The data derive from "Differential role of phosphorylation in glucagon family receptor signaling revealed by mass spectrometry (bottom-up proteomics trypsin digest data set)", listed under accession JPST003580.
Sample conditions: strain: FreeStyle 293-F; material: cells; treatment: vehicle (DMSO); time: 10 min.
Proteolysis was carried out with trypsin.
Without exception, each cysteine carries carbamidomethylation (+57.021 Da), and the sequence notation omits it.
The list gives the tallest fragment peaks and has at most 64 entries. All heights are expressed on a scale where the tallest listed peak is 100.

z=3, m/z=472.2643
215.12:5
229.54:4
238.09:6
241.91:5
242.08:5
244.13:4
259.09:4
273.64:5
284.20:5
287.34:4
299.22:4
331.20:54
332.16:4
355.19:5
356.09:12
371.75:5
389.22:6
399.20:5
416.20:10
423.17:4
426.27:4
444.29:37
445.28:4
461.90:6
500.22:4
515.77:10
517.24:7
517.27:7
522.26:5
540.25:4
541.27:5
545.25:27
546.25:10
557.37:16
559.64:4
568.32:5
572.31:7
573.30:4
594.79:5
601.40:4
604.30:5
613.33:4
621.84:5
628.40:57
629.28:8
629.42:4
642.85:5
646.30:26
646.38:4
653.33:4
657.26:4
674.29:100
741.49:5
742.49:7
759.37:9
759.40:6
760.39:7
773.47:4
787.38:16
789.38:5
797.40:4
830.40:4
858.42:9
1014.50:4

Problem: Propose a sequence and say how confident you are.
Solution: RVCEEIAIIPSK (almost certain)

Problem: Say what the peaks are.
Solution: y3 331.20; b3 416.20; y4-18 426.27; y4 444.29; b4 545.25; y5 557.37; y6 628.40; a5 646.30; b5-17 657.26; b5 674.29; y7 741.49; b6 787.38; b7 858.42

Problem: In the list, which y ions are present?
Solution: y3, y4, y5, y6 and y7.

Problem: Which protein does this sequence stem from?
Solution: Small ribosomal subunit protein eS17 (RPS17, P08708), residues 33 to 44.

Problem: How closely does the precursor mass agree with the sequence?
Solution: Calc. m/z 472.2623, error +4.3 ppm.